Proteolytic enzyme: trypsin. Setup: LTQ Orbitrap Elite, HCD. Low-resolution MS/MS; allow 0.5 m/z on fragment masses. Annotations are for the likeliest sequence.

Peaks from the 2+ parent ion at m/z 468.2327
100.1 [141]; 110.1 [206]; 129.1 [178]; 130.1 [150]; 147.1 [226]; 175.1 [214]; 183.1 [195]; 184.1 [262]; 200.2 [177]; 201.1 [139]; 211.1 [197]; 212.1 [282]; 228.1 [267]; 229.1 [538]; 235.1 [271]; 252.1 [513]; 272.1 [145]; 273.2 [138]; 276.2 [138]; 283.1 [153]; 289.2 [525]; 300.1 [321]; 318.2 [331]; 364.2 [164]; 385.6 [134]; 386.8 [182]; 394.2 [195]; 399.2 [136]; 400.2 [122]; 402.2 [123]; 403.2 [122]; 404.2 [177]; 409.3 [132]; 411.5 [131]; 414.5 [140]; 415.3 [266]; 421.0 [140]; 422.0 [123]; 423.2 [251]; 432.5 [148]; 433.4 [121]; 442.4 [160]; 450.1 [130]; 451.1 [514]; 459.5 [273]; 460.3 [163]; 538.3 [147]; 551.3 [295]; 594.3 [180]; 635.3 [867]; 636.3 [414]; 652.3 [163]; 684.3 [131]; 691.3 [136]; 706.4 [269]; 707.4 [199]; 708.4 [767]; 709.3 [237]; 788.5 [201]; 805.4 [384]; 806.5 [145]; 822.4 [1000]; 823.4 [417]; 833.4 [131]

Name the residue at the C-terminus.
K, lysine.

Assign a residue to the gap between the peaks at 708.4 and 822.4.
The residue mass of asparagine (N) is 114.0, which matches the gap of 114.0.

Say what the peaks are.
y1 +K (147.1); y2 +E (276.2); y3 +F (423.2); y5 +GN (594.3); y6 +N (708.4); y7 +N (822.4); b2 +IN (228.1); b4 +NG (399.2); y1-H2O (129.1); y6-NH3 (691.3); b2-NH3 (211.1); precursor-H2O^2 (459.5); y6+i (709.3); y7+i (823.4)

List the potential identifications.
1) INNGNFEK: confident

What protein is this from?
Hexokinase (Ccel_3221, B8I0V5, Ruminiclostridium cellulolyticum), residues 79 to 86.

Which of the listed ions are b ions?
b2 and b4.

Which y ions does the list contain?
y1, y2, y3, y5, y6 and y7.